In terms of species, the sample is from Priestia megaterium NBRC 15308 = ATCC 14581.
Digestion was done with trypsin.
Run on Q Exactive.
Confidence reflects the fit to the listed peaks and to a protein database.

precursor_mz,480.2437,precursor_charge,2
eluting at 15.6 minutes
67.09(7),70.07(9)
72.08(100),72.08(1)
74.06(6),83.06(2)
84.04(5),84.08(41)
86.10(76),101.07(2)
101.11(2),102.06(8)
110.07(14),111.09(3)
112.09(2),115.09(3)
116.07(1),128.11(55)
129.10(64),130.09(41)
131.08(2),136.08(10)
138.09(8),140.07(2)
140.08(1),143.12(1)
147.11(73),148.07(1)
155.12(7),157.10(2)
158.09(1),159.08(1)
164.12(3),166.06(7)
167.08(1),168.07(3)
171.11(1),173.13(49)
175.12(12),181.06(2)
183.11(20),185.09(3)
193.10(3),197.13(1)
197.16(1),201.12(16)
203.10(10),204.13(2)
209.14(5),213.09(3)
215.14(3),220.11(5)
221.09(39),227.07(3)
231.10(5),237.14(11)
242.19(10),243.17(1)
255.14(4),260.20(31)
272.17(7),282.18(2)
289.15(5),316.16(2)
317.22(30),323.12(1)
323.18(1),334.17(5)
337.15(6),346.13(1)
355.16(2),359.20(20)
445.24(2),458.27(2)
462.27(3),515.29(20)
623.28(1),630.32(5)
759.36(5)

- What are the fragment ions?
  y1 175.12, y2 272.17, y3 359.20, y4 458.27, y5 515.29, y6 630.32, y7 759.36, b2 201.12, y1-NH3 158.09, y2-NH3 255.14, b2-H2O 183.11, a2 173.13, TED internal 346.13, imm. P 70.07, imm. V 72.08, imm. T 74.06, imm. E-H2O 84.04, imm. E 102.06, imm. R-NH3 112.09

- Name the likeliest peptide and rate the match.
    VTEDGVSPR [very high, 99%]

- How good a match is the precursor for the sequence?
  That is an error of +0.9 ppm, since the calculated m/z is 480.2433.

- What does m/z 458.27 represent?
  The ion y4 gives the peak at m/z 458.27; it corresponds to the last 4 residues (VSPR), charge 1+.

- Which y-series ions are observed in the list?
  y1, y2, y3, y4, y5, y6 and y7.